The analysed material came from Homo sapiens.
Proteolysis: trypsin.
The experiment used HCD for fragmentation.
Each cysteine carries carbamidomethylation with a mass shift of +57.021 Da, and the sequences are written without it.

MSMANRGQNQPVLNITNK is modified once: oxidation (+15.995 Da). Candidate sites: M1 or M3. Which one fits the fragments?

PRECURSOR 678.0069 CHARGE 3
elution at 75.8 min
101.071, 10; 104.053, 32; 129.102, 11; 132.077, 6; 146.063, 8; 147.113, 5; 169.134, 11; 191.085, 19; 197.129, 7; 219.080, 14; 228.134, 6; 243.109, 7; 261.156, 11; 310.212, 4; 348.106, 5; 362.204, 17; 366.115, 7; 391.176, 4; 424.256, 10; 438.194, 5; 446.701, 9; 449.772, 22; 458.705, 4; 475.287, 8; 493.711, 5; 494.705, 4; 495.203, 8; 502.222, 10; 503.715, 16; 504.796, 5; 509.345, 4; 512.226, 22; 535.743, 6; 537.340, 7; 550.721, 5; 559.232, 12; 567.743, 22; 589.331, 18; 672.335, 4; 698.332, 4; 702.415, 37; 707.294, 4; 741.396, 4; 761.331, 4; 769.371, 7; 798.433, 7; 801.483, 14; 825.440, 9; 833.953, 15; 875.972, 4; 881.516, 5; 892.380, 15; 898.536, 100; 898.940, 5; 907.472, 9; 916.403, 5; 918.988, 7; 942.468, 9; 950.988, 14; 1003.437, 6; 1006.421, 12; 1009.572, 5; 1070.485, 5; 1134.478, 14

Site: M3. Peptide: MSM(+15.99)ANRGQNQPVLNITNK. M3, not M1, is consistent with b2+ at 219.080, y16++ at 907.472 and y17++ at 950.988.

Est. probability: 0.99
Fragment assignments: 147.11 -> y1+, 261.16 -> y2+, 362.20 -> y3+, 475.29 -> y4+, 589.33 -> y5+, 702.42 -> y6+, 801.48 -> y7+, 898.54 -> y8+, 449.77 -> y8++, 798.43 -> y14++, 833.95 -> y15++, 907.47 -> y16++, 950.99 -> y17++, 219.08 -> b2+, 366.12 -> b3+, 707.29 -> b6+, 892.38 -> b8+, 1006.42 -> b9+, 503.72 -> b9++, 1134.48 -> b10+, 567.74 -> b10++, 129.10 -> y1-H2O+, 881.52 -> y8-NH3+, 1009.57 -> y9-NH3+, 504.80 -> y9-H2O++, 825.44 -> y15-NH3++, 918.99 -> y17-CH4SO++, 942.47 -> y17-NH3++, 348.11 -> b3-H2O+, 494.71 -> b9-H2O++, 495.20 -> b9-NH3++, 1070.49 -> b10-CH4SO+, 559.23 -> b10-NH3++, 191.09 -> a2+, 672.34 -> prec-NH3+++, 169.13 -> internal PV-CO, 197.13 -> internal PV, 228.13 -> internal LN, 243.11 -> internal QN, 310.21 -> internal PVL, 424.26 -> internal PVLN, 537.34 -> internal PVLNI, 101.07 -> imm(Q), 104.05 -> imm(M)